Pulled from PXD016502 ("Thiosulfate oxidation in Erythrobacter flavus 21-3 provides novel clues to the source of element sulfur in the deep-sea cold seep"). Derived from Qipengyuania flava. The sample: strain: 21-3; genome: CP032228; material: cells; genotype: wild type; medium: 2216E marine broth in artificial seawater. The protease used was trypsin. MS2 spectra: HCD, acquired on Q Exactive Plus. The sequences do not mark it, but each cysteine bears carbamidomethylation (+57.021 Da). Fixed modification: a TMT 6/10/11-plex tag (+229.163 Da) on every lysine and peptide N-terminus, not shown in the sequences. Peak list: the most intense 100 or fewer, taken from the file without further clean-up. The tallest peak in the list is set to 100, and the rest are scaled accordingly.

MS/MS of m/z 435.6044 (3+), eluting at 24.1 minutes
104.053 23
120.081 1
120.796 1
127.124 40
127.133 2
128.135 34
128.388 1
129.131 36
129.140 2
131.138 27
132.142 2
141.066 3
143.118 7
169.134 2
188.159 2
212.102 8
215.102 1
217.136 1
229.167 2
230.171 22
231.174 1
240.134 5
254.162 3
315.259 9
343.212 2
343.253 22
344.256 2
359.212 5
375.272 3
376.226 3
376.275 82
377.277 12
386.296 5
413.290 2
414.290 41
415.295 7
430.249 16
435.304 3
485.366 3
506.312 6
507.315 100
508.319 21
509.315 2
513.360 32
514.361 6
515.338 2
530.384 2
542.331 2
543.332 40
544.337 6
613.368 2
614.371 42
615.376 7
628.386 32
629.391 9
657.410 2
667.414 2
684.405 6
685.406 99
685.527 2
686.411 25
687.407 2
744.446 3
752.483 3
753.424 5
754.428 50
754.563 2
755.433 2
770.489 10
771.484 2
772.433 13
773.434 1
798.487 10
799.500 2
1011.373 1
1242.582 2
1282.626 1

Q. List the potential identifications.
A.
1. LAVDGLMK (confidence 99%)

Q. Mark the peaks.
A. 104.05: imm(M), 127.12: reporter, 127.13: reporter, 128.14: reporter, 129.13: reporter, 129.14: reporter, 131.14: reporter, 132.14: reporter isotope, 215.10: int VD, 230.17: cleaved tag, 231.17: cleaved tag isotope, 254.16: y2++, 315.26: a1, 343.25: b1, 344.26: b1 isotope, 376.28: y1, 377.28: y1 isotope, 386.30: a2, 414.29: b2, 415.30: b2 isotope, 485.37: a3, 507.32: y2, 508.32: y2 isotope, 513.36: b3, 514.36: b3 isotope, 628.39: b4, 629.39: b4 isotope, 657.41: a5, 685.41: b5, 686.41: b5 isotope, 798.49: b6

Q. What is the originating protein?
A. Ribonuclease PH (rph, A0A5P6NCD9), residues 139 to 146.

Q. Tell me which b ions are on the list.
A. b1, b2, b3, b4, b5 and b6.

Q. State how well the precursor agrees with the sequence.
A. Error -2.0 ppm vs. calculated m/z 435.6053.